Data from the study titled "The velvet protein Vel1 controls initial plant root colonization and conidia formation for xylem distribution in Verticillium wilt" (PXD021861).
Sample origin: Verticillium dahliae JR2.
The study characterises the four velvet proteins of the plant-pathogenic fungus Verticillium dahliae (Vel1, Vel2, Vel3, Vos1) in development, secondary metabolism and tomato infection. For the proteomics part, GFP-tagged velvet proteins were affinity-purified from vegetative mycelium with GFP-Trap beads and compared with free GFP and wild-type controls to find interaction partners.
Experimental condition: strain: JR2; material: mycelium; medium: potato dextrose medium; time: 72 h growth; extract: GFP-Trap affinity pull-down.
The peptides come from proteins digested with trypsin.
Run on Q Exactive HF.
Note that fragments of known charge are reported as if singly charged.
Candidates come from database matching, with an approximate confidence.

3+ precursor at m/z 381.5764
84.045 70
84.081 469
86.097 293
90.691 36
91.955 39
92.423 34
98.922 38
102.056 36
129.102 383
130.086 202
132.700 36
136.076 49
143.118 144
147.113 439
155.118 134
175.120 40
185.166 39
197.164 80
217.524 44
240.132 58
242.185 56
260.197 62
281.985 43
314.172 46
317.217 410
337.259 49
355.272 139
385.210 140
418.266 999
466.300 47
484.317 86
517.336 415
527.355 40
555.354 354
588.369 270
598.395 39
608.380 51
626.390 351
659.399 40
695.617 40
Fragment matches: 84.045 [imm(E-18)] | 84.081 [imm(K-17)] | 86.097 [imm(L/I)] | 102.056 [imm(E)] | 129.102 [y1-18] | 130.086 [y1-17] | 147.113 [y1] | 242.185 [b2] | 260.197 [y2] | 314.172 [internal LEA] | 317.217 [y3] | 337.259 [b3-18] | 355.272 [b3] | 385.210 [internal LEAA] | 418.266 [y4] | 466.300 [b4-18] | 484.317 [b4] | 517.336 [y5] | 527.355 [a5] | 555.354 [b5] | 588.369 [y6] | 598.395 [a6] | 608.380 [b6-18] | 626.390 [b6] | 659.399 [y7]
Leading candidate: KLLEAAVTGLK (prob. 0.99)
Formula: C52H95N13O15
Precursor mass error: +0.3 ppm
Bonds covered: 9 of 10
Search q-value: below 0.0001
Observed mass: 1141.707 Da
Stretches of unproven order: K1-L2